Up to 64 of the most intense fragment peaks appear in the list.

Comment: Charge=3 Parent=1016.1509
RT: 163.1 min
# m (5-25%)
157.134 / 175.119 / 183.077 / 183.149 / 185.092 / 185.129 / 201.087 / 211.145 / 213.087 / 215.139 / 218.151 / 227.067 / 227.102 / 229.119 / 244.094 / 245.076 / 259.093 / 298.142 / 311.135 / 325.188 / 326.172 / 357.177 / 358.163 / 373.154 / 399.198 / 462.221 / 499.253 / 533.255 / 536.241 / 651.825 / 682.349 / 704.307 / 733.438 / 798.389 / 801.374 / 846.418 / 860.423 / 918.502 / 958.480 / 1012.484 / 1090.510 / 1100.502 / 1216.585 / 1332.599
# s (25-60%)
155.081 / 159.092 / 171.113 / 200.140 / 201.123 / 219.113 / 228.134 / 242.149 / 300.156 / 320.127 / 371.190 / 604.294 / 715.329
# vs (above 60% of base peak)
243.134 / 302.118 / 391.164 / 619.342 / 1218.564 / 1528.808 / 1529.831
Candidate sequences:
#1 GLEAQVEEMKTQLEELEDELQAAEDAK 90%
Molecular formula: C127H208N32O52S
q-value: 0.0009
Residues whose order the peaks leave open: G1-L2, V6-T11, Q12-L16, E17-Q21, E24-D25, A26-K27
Assigned peaks: [(218.151, "y2"), (462.221, "y4"), (533.255, "y5"), (604.294, "y6"), (1218.564, "y11"), (171.113, "b2"), (300.156, "b3"), (371.190, "b4"), (499.253, "b5"), (1216.585, "b11"), (200.140, "y2-H2O"), (201.123, "y2-NH3"), (715.329, "y7-NH3"), (358.163, "y7-NH3^2+"), (357.177, "internal QVE")]

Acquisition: Sample conditions: organism: Carassius carassius. Proteins were subjected to digestion with trypsin. Instrument: Q Exactive.